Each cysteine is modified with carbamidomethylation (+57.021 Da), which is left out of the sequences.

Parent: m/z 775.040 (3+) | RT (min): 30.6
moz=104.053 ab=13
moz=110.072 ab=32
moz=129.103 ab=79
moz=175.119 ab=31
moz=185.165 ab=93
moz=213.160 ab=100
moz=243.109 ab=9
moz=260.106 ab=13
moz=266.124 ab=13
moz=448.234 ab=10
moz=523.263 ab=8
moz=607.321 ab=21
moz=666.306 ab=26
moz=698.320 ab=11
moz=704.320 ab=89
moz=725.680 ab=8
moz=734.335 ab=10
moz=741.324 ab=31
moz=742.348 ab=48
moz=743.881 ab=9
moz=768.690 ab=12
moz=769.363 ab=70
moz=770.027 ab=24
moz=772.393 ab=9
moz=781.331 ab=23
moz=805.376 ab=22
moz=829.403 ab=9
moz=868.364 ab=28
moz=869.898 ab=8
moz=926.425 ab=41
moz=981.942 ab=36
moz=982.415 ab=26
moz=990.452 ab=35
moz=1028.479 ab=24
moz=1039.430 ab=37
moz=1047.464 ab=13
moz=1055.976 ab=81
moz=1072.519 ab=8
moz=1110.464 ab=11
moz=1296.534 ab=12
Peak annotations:
* 104.053 = immonium M
* 175.119 = y1
* 185.165 = a2
* 213.160 = b2
* 243.109 = int QN
* 260.106 = int MQ
* 448.234 = y3
* 607.321 = b11^2+
* 666.306 = y5
* 704.320 = y19^3+
* 741.324 = y14^2+
* 769.363 = precursor-NH3^3+
* 781.331 = y6
* 805.376 = y15^2+
* 829.403 = b16^2+
* 868.364 = y7
* 926.425 = y17^2+
* 981.942 = y18-NH3^2+
* 982.415 = y8
* 990.452 = y18^2+
* 1039.430 = y9
* 1047.464 = y19-NH3^2+
* 1055.976 = y19^2+
* 1110.464 = y10
* 1296.534 = y12
Proposed peptide: VLMQNQKGKGEAGNSDSMCLR (confident)
Chemical formula: C92H159N31O33S3
Monoisotopic mass: 2322.0879 Da
Intensity explained: 74%
From protein: Proliferation marker protein Ki-67 (MKI67, P46013)
Protein's organism: Homo sapiens
Order taken from the database: V1-L2, N5-Q6, G8-K9, G10-E11, S17-M18, C19-L20

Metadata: The biological material was derived from Homo sapiens. The sample: strain: K562; material: nuclear fraction; extract: total protein; method: nanoLC-MS/MS Q Exactive Plus, data-dependent. The proteins underwent trypsin digestion. Which fragmentation method? HCD.